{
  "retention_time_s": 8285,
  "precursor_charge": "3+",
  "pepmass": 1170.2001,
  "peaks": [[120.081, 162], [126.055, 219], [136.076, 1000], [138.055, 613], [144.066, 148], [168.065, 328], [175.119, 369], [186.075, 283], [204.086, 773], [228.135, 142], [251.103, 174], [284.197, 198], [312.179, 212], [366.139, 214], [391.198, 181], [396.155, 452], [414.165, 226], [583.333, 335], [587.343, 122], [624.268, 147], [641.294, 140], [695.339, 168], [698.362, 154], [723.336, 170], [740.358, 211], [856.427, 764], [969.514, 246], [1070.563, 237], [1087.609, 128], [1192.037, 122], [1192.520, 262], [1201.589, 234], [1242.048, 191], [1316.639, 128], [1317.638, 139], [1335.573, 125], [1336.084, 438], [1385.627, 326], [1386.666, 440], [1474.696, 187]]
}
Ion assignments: 136.076 imm(Y), 856.427 y8, 396.155 b3-H2O, 175.119 y1, 583.333 y5, 969.514 y9, 1070.563 y10, 1201.589 y11, 414.165 b3, 312.179 y2, 740.358 b6, 1474.696 y14, 391.198 y7-H2O++, 251.103 b2, 723.336 b6-NH3, 120.081 imm(F), 698.362 y6, 624.268 b5-NH3, 228.135 int LN, 641.294 b5, 1317.638 y12 13C, 1316.639 y12, 1335.573 y25++, 1192.037 y22++
First choice: YSYLNVVGMVGSIDNDFC(cam)GTDMTIGTDSALHR
Confidence in the match: 99%
Formula: C149H230N40O52S3 | Intensity explained: 56% | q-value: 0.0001 | Protein match: ATP-dependent 6-phosphofructokinase, platelet type (Pfkp, Q9WUA3) | Location: 161-192 | Taxon: Mus musculus | Observed mass: 3507.578 Da | Stretches of unproven order: Y1-S2, L4-N5, G8-V10, G11-C18, G19-T20, G25-T26, S28-L30

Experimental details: The sample derives from Mus musculus. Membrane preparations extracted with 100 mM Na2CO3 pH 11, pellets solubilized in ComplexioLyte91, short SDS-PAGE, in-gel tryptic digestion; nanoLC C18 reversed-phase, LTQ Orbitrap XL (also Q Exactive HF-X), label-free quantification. Recorded for this sample: genotype: wild type; material: intestine; extract: integral membrane fraction (carbonate-extracted); time: adult. Peptides were generated by digestion with trypsin.